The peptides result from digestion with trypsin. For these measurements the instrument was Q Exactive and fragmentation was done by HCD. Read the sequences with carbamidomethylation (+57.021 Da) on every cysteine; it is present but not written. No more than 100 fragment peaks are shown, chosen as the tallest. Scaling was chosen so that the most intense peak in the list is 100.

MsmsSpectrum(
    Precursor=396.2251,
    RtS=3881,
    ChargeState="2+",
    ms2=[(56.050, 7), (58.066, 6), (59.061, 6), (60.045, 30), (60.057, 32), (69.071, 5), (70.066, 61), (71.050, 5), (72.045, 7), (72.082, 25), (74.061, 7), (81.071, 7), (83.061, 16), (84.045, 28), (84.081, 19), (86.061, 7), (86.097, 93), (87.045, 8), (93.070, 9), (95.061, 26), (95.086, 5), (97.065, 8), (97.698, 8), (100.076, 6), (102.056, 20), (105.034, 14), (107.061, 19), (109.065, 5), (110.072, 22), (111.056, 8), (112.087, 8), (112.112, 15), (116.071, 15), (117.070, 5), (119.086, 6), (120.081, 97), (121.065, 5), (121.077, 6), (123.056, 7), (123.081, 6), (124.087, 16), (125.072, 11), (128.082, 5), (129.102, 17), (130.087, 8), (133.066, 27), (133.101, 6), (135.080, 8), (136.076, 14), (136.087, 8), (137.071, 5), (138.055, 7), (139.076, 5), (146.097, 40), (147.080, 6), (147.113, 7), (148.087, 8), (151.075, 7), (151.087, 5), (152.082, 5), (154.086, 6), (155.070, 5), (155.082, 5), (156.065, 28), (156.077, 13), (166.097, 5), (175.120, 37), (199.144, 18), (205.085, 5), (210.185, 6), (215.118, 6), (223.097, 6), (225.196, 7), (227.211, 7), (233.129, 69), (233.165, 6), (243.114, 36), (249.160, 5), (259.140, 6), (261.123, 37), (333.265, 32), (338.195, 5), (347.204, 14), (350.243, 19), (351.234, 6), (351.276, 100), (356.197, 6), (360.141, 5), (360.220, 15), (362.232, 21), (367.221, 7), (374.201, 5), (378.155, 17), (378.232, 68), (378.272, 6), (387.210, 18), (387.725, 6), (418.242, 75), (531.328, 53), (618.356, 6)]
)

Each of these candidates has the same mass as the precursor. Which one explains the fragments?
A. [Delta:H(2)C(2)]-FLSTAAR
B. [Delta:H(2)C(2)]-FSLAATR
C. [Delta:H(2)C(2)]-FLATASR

B = [Delta:H(2)C(2)]-FSLAATR. How many b and y ions match? 4 for A, 7 for B and 2 for C.

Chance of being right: 0.85
Peaks accounted for: imm S = 60.045 | imm T = 74.061 | imm L/I = 86.097 | imm R-NH3 = 112.087 | imm F = 120.081 | a1 = 146.097 | y1 = 175.120 | a2 = 233.129 | b2-H2O = 243.114 | y2-NH3 = 259.140 | b2 = 261.123 | y3 = 347.204 | b3-H2O = 356.197 | b3 = 374.201 | y4 = 418.242 | y5 = 531.328 | y6 = 618.356